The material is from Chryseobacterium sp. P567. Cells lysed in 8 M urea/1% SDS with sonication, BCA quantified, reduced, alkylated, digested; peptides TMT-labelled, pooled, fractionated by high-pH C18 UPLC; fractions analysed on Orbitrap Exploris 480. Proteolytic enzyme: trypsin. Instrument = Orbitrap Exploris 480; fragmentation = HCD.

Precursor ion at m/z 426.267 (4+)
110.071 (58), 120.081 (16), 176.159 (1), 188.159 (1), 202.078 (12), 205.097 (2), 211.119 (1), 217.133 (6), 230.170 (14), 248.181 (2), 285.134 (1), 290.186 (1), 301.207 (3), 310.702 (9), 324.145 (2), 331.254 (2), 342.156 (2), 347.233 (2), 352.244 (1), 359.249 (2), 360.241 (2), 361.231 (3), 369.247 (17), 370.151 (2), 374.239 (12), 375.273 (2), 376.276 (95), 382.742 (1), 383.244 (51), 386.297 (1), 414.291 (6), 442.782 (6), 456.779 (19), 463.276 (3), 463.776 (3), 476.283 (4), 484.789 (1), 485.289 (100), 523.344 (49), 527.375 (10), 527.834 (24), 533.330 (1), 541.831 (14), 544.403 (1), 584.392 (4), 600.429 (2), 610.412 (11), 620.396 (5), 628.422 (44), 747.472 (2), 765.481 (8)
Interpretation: (tmt)-ALLTHFGLPFK(tmt) (0.99)
PTMs: a TMT 6/10/11-plex tag on the N-terminus and a TMT 6/10/11-plex tag on K11
Intensity explained: 84%
Cleavages seen: 10 of 10
Measured neutral mass: 1701.039 Da
Order not fixed by the main ion series: none
Annotation:
110.071 58 imm(H)
120.081 16 imm(F)
176.159 1 unknown
188.159 1 unknown
202.078 12 unknown
205.097 2 FG internal
211.119 1 unknown
217.133 6 unknown
230.170 14 whole tag
248.181 2 unknown
285.134 1 HF internal
290.186 1 unknown
301.207 3 b1
310.702 9 y3++
324.145 2 unknown
331.254 2 unknown
342.156 2 HFG internal
347.233 2 unknown
352.244 1 unknown
359.249 2 y1-NH3
360.241 2 unknown
361.231 3 unknown
369.247 17 unknown
370.151 2 unknown
374.239 12 b5-H2O++
375.273 2 unknown
376.276 95 y1
382.742 1 unknown
383.244 51 b5++
386.297 1 a2
414.291 6 b2
442.782 6 unknown
456.779 19 b6++
463.276 3 unknown
463.776 3 unknown
476.283 4 b7-H2O++
484.789 1 unknown
485.289 100 b7++
523.344 49 y2
527.375 10 b3
527.834 24 unknown
533.330 1 unknown
541.831 14 b8++
544.403 1 unknown
584.392 4 unknown
600.429 2 a4
610.412 11 b4-H2O
620.396 5 y3
628.422 44 b4
747.472 2 b5-H2O
765.481 8 b5